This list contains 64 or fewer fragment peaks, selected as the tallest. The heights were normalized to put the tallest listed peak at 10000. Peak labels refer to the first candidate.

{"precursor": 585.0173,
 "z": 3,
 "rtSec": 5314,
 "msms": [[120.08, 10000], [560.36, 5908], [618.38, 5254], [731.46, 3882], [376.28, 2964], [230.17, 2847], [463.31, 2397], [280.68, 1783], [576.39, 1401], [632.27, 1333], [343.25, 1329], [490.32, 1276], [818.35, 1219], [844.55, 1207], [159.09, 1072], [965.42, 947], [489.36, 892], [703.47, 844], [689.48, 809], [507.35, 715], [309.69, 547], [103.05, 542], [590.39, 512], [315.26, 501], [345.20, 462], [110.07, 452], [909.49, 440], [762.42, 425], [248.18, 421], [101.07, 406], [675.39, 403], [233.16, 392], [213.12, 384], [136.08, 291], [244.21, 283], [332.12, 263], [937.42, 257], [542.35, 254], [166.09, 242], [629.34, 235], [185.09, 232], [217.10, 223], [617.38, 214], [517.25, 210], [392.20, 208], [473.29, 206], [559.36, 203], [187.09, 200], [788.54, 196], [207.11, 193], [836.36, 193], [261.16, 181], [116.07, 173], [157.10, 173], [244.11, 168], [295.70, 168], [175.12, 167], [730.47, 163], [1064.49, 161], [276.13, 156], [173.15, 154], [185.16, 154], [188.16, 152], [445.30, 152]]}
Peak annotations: 376.28 y1+ +K[TMT6plex]; 463.31 y2+ +S; 560.36 y3+ +P; 280.68 y3++; 675.39 y4+ +D; 762.42 y5+ +S; 909.49 y6+ +F; 343.25 b1+ +[TMT6plex]-I; 490.32 b2+ +F; 618.38 b3+ +Q; 731.46 b4+ +I; 844.55 b5+ +I; 445.30 y2-H2O+; 542.35 y3-H2O+; 315.26 a1+; 590.39 a3+; 703.47 a4+; 157.10 PS-CO internal; 185.09 PS internal; 233.16 IF-CO internal; 261.16 IF internal; 276.13 FQ internal; 101.07 imm. Q; 120.08 imm. F; 230.17 intact tag
Possible sequences:
* [TMT6plex]-IFQIIFSDPSK[TMT6plex] | secure
Modified residues: a TMT 6/10/11-plex tag on the N-terminus and a TMT 6/10/11-plex tag on K11
Calculated monoisotopic mass: 1752.0228 Da
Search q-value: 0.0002

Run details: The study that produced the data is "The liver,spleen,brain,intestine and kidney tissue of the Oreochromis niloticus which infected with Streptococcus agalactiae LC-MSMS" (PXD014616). The sample was sourced from Oreochromis niloticus niloticus. Experimental condition: fraction: 10. The proteins had been digested by trypsin. Note that the data were acquired on Q Exactive with HCD fragmentation.